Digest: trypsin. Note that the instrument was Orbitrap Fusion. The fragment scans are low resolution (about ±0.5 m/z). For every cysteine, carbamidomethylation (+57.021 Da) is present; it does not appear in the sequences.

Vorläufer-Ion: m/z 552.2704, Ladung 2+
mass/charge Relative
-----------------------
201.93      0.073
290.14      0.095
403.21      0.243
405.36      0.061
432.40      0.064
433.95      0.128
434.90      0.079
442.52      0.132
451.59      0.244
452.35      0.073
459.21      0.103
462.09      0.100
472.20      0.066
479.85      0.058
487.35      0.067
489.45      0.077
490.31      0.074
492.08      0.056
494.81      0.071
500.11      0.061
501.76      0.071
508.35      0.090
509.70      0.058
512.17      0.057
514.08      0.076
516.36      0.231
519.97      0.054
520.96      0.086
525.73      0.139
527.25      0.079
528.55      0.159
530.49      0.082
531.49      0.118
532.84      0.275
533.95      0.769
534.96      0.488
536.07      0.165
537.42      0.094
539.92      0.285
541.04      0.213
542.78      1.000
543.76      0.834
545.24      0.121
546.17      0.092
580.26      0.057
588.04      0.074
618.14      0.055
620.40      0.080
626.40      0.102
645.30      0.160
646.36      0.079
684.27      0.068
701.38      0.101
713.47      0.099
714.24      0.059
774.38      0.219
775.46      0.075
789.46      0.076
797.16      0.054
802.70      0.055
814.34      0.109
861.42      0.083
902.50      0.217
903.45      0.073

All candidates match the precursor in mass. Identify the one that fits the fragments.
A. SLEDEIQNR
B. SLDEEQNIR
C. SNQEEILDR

Candidate C.

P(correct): 99%
Identified fragments: y2+ = 290.14; y3+ = 403.21; b4+ = 459.21; y4+ = 516.36; precursor-H2O++ = 542.78; y5+ = 645.30; y5+ 13C = 646.36; b6-NH3+ = 684.27; b6+ = 701.38; y6+ = 774.38; y6+ 13C = 775.46; b7+ = 814.34; y7+ = 902.50; y7+ 13C = 903.45